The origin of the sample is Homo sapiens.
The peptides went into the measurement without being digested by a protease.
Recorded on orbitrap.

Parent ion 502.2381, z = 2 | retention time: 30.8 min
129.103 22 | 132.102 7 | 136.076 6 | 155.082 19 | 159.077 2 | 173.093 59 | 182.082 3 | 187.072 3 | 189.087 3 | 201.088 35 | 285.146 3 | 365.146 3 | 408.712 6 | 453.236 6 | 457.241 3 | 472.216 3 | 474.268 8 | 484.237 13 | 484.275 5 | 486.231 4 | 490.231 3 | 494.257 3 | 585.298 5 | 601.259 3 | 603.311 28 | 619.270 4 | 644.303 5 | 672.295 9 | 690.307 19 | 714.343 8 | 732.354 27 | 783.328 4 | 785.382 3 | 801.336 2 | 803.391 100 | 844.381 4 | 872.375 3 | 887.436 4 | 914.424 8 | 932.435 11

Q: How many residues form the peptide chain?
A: 9 amino acid residues.

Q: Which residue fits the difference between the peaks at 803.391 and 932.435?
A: The gap is 129.044, which matches glutamate (E), residue mass 129.043.

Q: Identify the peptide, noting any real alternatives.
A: AEAEERGEL, probability 99%

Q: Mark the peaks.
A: 132.102 = y1 | 159.077 = internal-GE-CO | 173.093 = a2 | 187.072 = internal-GE | 201.088 = b2 | 457.241 = y4-NH3 | 472.216 = internal-EERG | 474.268 = y4 | 486.231 = internal-AEER | 585.298 = y5-H2O | 603.311 = y5 | 714.343 = y6-H2O | 732.354 = y6 | 785.382 = y7-H2O | 803.391 = y7 | 844.381 = a8 | 872.375 = b8 | 914.424 = y8-H2O | 932.435 = y8